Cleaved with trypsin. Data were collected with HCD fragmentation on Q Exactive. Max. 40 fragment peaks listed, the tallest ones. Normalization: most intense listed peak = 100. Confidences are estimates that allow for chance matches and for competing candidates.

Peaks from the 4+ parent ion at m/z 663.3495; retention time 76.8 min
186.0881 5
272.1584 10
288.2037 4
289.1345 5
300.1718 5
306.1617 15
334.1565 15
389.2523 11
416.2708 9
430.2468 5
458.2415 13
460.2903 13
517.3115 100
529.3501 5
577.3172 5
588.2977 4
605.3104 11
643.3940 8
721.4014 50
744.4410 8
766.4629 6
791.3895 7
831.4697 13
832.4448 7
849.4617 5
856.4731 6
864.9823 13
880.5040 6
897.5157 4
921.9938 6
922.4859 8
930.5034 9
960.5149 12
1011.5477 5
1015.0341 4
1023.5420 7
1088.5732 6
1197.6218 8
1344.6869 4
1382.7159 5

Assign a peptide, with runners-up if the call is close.
TGLWFWMNSVRPVLNQGFGATIR
How sure: 0.99

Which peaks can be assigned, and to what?
m/z 186.0881: internal QG
m/z 272.1584: b3
m/z 288.2037: y2
m/z 300.1718: internal LW
m/z 306.1617: internal WF-CO
m/z 334.1565: internal WF
m/z 389.2523: y3
m/z 430.2468: a4
m/z 458.2415: b4
m/z 460.2903: y4
m/z 517.3115: y5
m/z 577.3172: a5
m/z 605.3104: b5
m/z 721.4014: y7
m/z 791.3895: b6
m/z 849.4617: y8
m/z 856.4731: y16-NH3++
m/z 864.9823: y16++
m/z 921.9938: y17-NH3++
m/z 930.5034: y17++
m/z 1015.0341: y18-NH3++
m/z 1023.5420: y18++
m/z 1088.5732: y19-NH3++

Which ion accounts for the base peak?
You are looking at y5 at m/z 517.3115, which corresponds to the last 5 residues (GATIR), charge 1+.

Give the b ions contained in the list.
b3, b4, b5 and b6.

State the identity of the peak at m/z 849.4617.
m/z 849.4617 is due to y8, that is, the last 8 residues (QGFGATIR), charge 1+.